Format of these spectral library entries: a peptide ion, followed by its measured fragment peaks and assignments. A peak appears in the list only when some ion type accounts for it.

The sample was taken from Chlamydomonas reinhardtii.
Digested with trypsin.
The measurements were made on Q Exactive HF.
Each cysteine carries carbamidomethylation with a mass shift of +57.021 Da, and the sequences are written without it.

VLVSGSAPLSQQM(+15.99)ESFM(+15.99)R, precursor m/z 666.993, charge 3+
175.119	5	y1+
185.165	26	a2+
213.160	31	b2+
298.177	4	int PLS
303.130	5	int SGSA
322.158	5	y2+
405.224	5	y3-CH4SO+
426.236	7	int PLSQ
469.225	6	y3+
492.260	18	y4-CH4SO+
554.296	6	int PLSQQ
556.255	28	y4+
596.341	6	b7-H2O+
614.346	9	b7+
621.304	31	y5-CH4SO+
661.312	33	precursor-NH3+++
684.303	20	y11-H2O++
685.300	41	y5+
693.314	26	y11++
768.333	50	y6-CH4SO+
896.394	53	y7-CH4SO+
1024.456	24	y8-CH4SO+
1111.490	85	y9-CH4SO+
1175.483	52	y9+
1321.626	100	y11-CH4SO+
1385.610	30	y11+
Probability: 99%

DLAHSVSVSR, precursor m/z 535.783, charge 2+
110.072	6	Imm-H
175.119	4	y1+
201.124	9	a2+
209.104	4	int AH
225.098	2	int HS
229.118	7	b2+
245.124	2	y2-NH3+
296.135	1	int AHS
361.219	1	y3+
377.204	13	y7-H2O++
386.209	19	y7++
409.220	3	a4+
412.721	3	y8-H2O++
421.727	4	y8++
437.213	4	b4+
448.253	8	y4+
478.274	2	y9++
506.234	2	b5-H2O+
524.251	2	b5+
526.779	2	precursor-H2O++
547.321	22	y5+
616.342	8	y6-H2O+
634.352	100	y6+
692.338	2	b7-H2O+
753.402	7	y7-H2O+
771.411	48	y7+
842.445	31	y8+
Probability: 99%